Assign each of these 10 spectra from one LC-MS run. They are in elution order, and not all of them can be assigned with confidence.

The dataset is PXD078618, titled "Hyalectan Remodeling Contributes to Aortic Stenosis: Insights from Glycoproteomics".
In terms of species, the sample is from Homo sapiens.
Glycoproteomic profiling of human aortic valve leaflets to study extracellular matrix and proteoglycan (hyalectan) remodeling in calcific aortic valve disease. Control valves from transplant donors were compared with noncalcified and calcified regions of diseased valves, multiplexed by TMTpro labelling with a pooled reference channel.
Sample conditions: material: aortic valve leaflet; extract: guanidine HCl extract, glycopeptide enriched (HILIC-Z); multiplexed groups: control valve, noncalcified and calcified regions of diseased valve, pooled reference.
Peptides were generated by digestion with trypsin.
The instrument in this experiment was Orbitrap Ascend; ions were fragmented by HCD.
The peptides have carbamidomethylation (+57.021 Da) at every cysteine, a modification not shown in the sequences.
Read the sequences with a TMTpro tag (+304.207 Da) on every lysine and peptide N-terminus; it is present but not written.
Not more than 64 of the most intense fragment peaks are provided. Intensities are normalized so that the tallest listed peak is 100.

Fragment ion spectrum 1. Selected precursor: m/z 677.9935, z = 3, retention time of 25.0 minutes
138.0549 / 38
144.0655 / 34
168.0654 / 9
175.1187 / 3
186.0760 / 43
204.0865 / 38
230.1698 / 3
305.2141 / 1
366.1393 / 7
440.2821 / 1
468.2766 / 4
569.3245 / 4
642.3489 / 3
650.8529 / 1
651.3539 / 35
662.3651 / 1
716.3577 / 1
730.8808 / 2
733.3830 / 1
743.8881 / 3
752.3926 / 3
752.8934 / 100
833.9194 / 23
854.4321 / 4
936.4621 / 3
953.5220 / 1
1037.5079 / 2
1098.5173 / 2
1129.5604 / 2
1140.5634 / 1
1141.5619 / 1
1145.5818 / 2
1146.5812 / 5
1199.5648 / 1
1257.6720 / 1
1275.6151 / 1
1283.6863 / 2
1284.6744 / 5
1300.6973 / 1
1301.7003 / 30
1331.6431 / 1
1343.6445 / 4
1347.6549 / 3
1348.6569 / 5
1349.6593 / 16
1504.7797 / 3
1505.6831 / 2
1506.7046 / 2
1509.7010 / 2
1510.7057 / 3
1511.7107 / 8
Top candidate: YTPSTVSSR and O-linked sugar of composition HexNAc2Hex2 (+730.264 Da), position not fixed by the fragments
Match confidence: 90%
Runners-up: none found
Assignments:
  752.8934 Y1²⁺
  186.0760 oxonium HexNAc-H2O
  204.0865 oxonium HexNAc
  138.0549 oxonium HexNAc fragment
  651.3539 Y0²⁺
  144.0655 oxonium HexNAc fragment
  1301.7003 Y0
  168.0654 oxonium HexNAc-2H2O
  366.1393 oxonium HexHexNAc
  468.2766 b1
  569.3245 b2
  175.1187 y1
  1504.7797 Y1
  733.3830 y7
  440.2821 a1
  305.2141 whole tag
  716.3577 y7-NH3
  953.5220 b6

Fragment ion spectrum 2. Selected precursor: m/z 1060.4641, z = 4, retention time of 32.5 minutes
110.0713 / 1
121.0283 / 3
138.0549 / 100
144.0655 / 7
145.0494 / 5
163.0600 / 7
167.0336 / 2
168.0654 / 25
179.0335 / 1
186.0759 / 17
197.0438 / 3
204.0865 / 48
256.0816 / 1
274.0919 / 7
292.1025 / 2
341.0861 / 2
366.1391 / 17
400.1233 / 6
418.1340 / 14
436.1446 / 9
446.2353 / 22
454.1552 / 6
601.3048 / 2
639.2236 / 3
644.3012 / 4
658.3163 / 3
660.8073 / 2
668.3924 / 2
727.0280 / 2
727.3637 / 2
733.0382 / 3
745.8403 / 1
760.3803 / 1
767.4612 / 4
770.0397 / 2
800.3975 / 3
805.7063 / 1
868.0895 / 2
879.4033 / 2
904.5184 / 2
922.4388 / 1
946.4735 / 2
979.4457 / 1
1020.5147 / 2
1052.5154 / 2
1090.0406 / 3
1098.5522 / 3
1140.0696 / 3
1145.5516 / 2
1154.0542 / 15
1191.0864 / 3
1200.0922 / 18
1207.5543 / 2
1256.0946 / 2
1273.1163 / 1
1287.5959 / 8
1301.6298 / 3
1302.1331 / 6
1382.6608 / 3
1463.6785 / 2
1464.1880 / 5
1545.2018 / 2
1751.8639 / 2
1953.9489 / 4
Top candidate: TVYVHANQTGYPDPSSR plus an N-glycan near 2043 Da; its composition is open
Match confidence: 90%
Runners-up: none found
Assignments:
  138.0549 oxonium HexNAc fragment
  204.0865 oxonium HexNAc
  168.0654 oxonium HexNAc-2H2O
  446.2353 y4
  1200.0922 Y1²⁺
  366.1391 oxonium HexHexNAc
  186.0759 oxonium HexNAc-H2O
  274.0919 oxonium NeuAc-H2O
  144.0655 oxonium HexNAc fragment
  1302.1331 Y2²⁺ M+1
  1464.1880 Y4²⁺ M+1
  767.4612 b4
  1301.6298 Y2²⁺
  800.3975 Y1³⁺
  1382.6608 Y3²⁺
  1098.5522 Y0²⁺
  658.3163 y6
  668.3924 b3
  1463.6785 Y4²⁺
  904.5184 b5
  868.0895 Y2³⁺
  292.1025 oxonium NeuAc
  979.4457 y9
  110.0713 immonium H

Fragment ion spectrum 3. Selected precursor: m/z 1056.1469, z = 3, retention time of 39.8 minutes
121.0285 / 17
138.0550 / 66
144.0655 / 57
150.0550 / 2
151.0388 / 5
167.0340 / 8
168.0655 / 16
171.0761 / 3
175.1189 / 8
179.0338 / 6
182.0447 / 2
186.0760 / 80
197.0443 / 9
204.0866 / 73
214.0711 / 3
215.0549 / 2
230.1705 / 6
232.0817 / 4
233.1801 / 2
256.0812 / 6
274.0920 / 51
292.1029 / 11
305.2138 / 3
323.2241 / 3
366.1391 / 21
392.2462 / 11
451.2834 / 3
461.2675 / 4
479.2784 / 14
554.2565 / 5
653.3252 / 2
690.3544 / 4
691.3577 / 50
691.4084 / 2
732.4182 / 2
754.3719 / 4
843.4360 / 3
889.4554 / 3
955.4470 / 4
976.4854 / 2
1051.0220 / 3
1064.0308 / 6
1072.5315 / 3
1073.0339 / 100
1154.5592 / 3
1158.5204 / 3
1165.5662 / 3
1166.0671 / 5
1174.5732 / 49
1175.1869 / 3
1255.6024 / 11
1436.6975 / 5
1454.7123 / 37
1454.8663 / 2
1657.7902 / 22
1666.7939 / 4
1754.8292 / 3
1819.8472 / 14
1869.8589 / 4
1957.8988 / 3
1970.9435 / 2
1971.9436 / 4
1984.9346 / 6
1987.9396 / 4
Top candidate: SSPDPTSTLSNTVSYER, carrying O-linked sugar of composition HexNAc2Hex2NeuAc1 (+1021.360 Da) at an undetermined site
Match confidence: 90%
Runners-up: none found
Assignments:
  1073.0339 Y0²⁺
  186.0760 oxonium HexNAc-H2O
  204.0866 oxonium HexNAc
  138.0550 oxonium HexNAc fragment
  144.0655 oxonium HexNAc fragment
  274.0920 oxonium NeuAc-H2O
  691.3577 b4
  1174.5732 Y1²⁺
  1454.7123 y13
  366.1391 oxonium HexHexNAc
  168.0655 oxonium HexNAc-2H2O
  479.2784 b2
  392.2462 b1
  292.1029 oxonium NeuAc
  175.1189 y1
  554.2565 y4
  1436.6975 y13-H2O
  461.2675 b2-H2O
  754.3719 y6
  955.4470 y8
  1971.9436 b16 M+1
  1666.7939 y15
  305.2138 whole tag
  889.4554 b6
  451.2834 a2
  1970.9435 b16
  653.3252 y5
  976.4854 b7

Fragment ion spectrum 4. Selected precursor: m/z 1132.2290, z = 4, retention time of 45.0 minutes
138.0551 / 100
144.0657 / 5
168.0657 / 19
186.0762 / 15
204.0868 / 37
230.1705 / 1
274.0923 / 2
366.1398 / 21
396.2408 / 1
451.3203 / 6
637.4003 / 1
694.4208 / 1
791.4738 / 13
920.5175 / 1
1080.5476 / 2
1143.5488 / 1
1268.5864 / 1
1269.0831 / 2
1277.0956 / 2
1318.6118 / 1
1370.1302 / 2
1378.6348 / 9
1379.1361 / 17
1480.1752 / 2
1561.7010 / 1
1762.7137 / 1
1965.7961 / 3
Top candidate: GNFSTEGCGCVCEPGWK, glycosylated (about 1972 Da of glycan, composition uncertain), taking the precursor as the M+1 isotope peak
Match confidence: 90%
Runners-up: none found
Assignments:
  138.0551 oxonium HexNAc fragment
  204.0868 oxonium HexNAc
  366.1398 oxonium HexHexNAc
  168.0657 oxonium HexNAc-2H2O
  186.0762 oxonium HexNAc-H2O
  791.4738 y4
  451.3203 y1
  144.0657 oxonium HexNAc fragment
  1277.0956 Y0²⁺
  1480.1752 Y2²⁺
  1080.5476 y6
  396.2408 y4²⁺
  637.4003 y2
  694.4208 y3
  1762.7137 b13
  920.5175 y5

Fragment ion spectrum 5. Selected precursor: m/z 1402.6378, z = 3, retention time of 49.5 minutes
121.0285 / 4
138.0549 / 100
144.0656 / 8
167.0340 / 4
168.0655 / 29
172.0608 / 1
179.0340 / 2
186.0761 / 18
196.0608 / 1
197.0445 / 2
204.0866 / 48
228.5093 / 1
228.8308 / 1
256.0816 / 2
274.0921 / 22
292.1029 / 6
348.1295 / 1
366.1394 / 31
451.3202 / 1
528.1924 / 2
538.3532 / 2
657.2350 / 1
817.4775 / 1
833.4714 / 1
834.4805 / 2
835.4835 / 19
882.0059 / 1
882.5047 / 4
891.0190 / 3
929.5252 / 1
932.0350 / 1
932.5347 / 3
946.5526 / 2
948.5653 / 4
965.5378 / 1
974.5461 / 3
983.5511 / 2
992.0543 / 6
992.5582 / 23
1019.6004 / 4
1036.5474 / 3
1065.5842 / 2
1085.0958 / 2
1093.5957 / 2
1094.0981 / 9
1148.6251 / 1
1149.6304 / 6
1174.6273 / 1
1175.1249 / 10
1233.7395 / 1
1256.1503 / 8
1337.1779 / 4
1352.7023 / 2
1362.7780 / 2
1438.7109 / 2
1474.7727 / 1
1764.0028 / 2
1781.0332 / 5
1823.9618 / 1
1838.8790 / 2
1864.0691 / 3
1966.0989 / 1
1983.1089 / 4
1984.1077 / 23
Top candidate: N(+2424.87)ETLALPAESK
Match confidence: 90%
Runners-up: none found
Modified residues: an N-glycan of composition HexNAc5Hex6Fuc1NeuAc1 on N1
Backbone bonds with an ion: 7 of 10
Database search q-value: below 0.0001
Organism: Homo sapiens
Order not fixed by the main ion series: T3-L4, P7-E9
Assignments:
  138.0549 oxonium HexNAc fragment
  204.0866 oxonium HexNAc
  366.1394 oxonium HexHexNAc
  168.0655 oxonium HexNAc-2H2O
  1984.1077 Y1
  992.5582 Y1²⁺
  274.0921 oxonium NeuAc-H2O
  835.4835 y5
  186.0761 oxonium HexNAc-H2O
  1175.1249 Y3²⁺
  1094.0981 Y2²⁺
  1256.1503 Y4²⁺
  144.0656 oxonium HexNAc fragment
  292.1029 oxonium NeuAc
  1781.0332 Y0
  948.5653 y6
  1019.6004 y7
  1337.1779 Y5²⁺
  891.0190 Y0²⁺
  538.3532 y2
  946.5526 b6
  528.1924 oxonium Hex2HexNAc
  1362.7780 y10
  1065.5842 Y1+Fuc²⁺
  1233.7395 y9
  451.3202 y1
  657.2350 oxonium HexHexNAcNeuAc
  929.5252 b6-NH3
  833.4714 b5
  817.4775 y5-H2O

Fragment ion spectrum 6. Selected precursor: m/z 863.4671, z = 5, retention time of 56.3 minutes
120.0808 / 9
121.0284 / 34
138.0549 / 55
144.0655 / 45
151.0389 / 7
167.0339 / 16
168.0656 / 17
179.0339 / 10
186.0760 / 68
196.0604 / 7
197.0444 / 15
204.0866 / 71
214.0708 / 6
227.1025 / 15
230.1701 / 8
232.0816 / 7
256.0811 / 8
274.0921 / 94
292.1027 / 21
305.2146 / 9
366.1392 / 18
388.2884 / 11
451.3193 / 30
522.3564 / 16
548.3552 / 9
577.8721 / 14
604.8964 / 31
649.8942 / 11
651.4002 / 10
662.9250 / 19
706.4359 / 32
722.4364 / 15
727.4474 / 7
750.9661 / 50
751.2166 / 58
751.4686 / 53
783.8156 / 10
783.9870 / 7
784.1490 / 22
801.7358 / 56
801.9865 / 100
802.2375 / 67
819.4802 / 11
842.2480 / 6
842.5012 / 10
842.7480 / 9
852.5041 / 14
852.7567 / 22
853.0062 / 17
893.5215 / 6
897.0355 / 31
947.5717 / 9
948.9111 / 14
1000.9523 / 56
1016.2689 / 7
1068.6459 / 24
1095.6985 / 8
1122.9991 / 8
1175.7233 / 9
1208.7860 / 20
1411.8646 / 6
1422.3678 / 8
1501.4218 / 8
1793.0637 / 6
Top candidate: KSATVIPEIEGIKAEAK with O-linked sugar of composition HexNAc2Hex2NeuAc2 (+1312.455 Da); the site is not settled
Match confidence: 90%
Runners-up: none found
Assignments:
  801.9865 Y1⁴⁺ M+1
  274.0921 oxonium NeuAc-H2O
  204.0866 oxonium HexNAc
  186.0760 oxonium HexNAc-H2O
  802.2375 Y1⁴⁺ M+2
  751.2166 Y0⁴⁺ M+1
  1000.9523 Y0³⁺
  801.7358 Y1⁴⁺
  138.0549 oxonium HexNAc fragment
  751.4686 Y0⁴⁺ M+2
  750.9661 Y0⁴⁺
  144.0655 oxonium HexNAc fragment
  897.0355 y11²⁺
  604.8964 b6²⁺
  451.3193 y1
  1068.6459 Y1³⁺
  784.1490 b14³⁺
  292.1027 oxonium NeuAc
  1208.7860 b6
  662.9250 y7²⁺
  366.1392 oxonium HexHexNAc
  168.0656 oxonium HexNAc-2H2O
  522.3564 y2
  227.1025 internal PE
  722.4364 y4
  577.8721 y5²⁺
  651.4002 y3
  305.2146 whole tag
  1175.7233 b14²⁺
  548.3552 b5²⁺
  1095.6985 b5
  727.4474 y8²⁺
  783.9870 y9²⁺
  1793.0637 y11

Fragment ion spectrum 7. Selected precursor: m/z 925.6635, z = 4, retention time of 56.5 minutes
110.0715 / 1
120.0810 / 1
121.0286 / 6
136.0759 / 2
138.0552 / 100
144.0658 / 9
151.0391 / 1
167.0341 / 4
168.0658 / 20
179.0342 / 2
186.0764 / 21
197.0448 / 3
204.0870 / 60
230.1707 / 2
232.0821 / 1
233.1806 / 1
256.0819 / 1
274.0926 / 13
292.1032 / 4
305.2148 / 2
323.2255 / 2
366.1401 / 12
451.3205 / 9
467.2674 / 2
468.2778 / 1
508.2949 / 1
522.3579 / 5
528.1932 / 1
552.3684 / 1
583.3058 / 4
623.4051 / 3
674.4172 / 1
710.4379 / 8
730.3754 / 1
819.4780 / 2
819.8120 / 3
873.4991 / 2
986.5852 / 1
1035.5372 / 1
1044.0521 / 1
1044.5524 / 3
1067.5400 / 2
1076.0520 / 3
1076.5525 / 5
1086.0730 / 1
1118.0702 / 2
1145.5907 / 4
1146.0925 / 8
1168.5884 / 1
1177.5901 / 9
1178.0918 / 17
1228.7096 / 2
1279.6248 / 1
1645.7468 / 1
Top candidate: YDFN(+1548.54)SSM(+15.99)LYSTAK
Match confidence: 90%
Runners-up: none found
Modified residues: an N-glycan of composition HexNAc3Hex4NeuAc1 on N4 and oxidation on M7
Backbone bonds with an ion: 9 of 12
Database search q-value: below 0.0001
Organism: Homo sapiens
Order not fixed by the main ion series: N4-M7
Assignments:
  138.0552 oxonium HexNAc fragment
  204.0870 oxonium HexNAc
  186.0764 oxonium HexNAc-H2O
  168.0658 oxonium HexNAc-2H2O
  1178.0918 Y1²⁺ M+1
  274.0926 oxonium NeuAc-H2O
  366.1401 oxonium HexHexNAc
  144.0658 oxonium HexNAc fragment
  451.3205 y1
  1177.5901 Y1²⁺
  710.4379 y4
  1076.5525 Y0²⁺ M+1
  522.3579 y2
  292.1032 oxonium NeuAc
  583.3058 b2
  623.4051 y3
  1076.0520 Y0²⁺
  873.4991 y5
  136.0759 immonium Y
  305.2148 whole tag
  528.1932 oxonium Hex2HexNAc
  120.0810 immonium F
  468.2778 b1
  730.3754 b3
  986.5852 y6

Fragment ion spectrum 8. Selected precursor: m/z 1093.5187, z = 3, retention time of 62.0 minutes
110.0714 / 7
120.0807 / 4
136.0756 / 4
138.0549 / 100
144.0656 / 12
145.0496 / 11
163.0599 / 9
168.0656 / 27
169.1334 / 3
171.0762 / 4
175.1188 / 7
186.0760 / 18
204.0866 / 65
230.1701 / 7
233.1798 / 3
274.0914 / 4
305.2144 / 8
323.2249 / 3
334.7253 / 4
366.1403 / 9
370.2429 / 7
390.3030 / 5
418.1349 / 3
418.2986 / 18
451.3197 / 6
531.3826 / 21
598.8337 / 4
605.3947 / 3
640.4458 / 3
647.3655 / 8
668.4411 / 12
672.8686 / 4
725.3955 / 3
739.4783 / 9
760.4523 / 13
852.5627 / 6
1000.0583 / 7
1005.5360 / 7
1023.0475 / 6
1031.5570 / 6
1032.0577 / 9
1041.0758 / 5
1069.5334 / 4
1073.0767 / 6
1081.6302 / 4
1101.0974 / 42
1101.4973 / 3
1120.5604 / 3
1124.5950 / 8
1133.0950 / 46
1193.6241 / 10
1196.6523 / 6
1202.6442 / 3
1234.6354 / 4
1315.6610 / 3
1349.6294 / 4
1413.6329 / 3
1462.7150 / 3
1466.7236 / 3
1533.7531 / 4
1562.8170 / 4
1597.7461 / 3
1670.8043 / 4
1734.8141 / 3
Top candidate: LLHALGGDDFLGM(+15.99)LN(+1216.42)R
Match confidence: 90%
Runners-up: none found
Modified residues: oxidation on M13 and an N-glycan of composition HexNAc2Hex5 on N15
Backbone bonds with an ion: 8 of 15
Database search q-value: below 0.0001
Organism: Homo sapiens
Order not fixed by the main ion series: G6-D8, F10-N15
Assignments:
  138.0549 oxonium HexNAc fragment
  204.0866 oxonium HexNAc
  1133.0950 Y1²⁺
  168.0656 oxonium HexNAc-2H2O
  531.3826 b2
  418.2986 b1
  186.0760 oxonium HexNAc-H2O
  668.4411 b3
  144.0656 oxonium HexNAc fragment
  739.4783 b4
  1032.0577 Y0²⁺ M+1
  366.1403 oxonium HexHexNAc
  305.2144 whole tag
  175.1188 y1
  110.0714 immonium H
  370.2429 b4²⁺
  1196.6523 b9
  1031.5570 Y0²⁺
  852.5627 b5
  390.3030 a1
  1081.6302 b8
  598.8337 b9²⁺
  334.7253 b3²⁺
  120.0807 immonium F
  1234.6354 Y2²⁺
  640.4458 a3
  1315.6610 Y3²⁺

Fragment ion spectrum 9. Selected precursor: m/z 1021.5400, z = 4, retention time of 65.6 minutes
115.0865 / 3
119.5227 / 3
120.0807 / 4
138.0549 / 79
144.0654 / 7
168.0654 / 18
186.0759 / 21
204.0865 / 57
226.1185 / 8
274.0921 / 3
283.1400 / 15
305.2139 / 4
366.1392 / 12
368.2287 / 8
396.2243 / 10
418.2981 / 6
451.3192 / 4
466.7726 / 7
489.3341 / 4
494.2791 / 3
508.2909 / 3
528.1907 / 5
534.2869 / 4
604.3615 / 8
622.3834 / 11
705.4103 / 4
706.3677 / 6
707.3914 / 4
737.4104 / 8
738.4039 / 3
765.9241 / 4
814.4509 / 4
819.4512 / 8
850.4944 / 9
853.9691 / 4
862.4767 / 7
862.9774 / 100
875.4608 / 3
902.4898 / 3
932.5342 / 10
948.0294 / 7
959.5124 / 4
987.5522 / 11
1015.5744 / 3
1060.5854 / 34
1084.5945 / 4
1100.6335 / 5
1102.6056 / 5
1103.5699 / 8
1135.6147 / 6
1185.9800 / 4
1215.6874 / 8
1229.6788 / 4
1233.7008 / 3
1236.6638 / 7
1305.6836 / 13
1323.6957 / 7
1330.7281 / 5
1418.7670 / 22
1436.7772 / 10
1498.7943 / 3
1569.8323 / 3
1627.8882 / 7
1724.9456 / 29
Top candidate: unassigned

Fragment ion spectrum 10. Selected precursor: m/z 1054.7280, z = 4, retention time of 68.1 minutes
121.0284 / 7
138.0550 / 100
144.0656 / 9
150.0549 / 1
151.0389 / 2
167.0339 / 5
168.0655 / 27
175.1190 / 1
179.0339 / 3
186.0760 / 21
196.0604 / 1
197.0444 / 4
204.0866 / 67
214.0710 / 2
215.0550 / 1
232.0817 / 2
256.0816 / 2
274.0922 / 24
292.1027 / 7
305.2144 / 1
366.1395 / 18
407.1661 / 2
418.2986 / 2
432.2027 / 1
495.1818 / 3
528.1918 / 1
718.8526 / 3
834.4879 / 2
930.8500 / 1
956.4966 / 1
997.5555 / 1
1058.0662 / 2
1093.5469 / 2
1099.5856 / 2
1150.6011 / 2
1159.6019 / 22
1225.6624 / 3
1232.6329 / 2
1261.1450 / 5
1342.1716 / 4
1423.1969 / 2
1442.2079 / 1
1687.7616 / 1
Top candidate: LSSLEYLDLSSNN(+2100.76)LSR
Match confidence: 90%
Runners-up: none found
Modified residues: an N-glycan of composition HexNAc5Hex4Fuc1NeuAc1 on N13
Backbone bonds with an ion: 5 of 15
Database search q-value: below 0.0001
Organism: Homo sapiens
Order not fixed by the main ion series: S2-E5, L7-D8, L9-S15
Assignments:
  138.0550 oxonium HexNAc fragment
  204.0866 oxonium HexNAc
  168.0655 oxonium HexNAc-2H2O
  274.0922 oxonium NeuAc-H2O
  1159.6019 Y1²⁺
  186.0760 oxonium HexNAc-H2O
  366.1395 oxonium HexHexNAc
  144.0656 oxonium HexNAc fragment
  292.1027 oxonium NeuAc
  1261.1450 Y2²⁺
  1342.1716 Y3²⁺
  1225.6624 b8
  418.2986 b1
  1423.1969 Y4²⁺
  834.4879 b5
  1058.0662 Y0²⁺
  1232.6329 Y1+Fuc²⁺
  997.5555 b6
  175.1190 y1
  528.1918 oxonium Hex2HexNAc
  305.2144 whole tag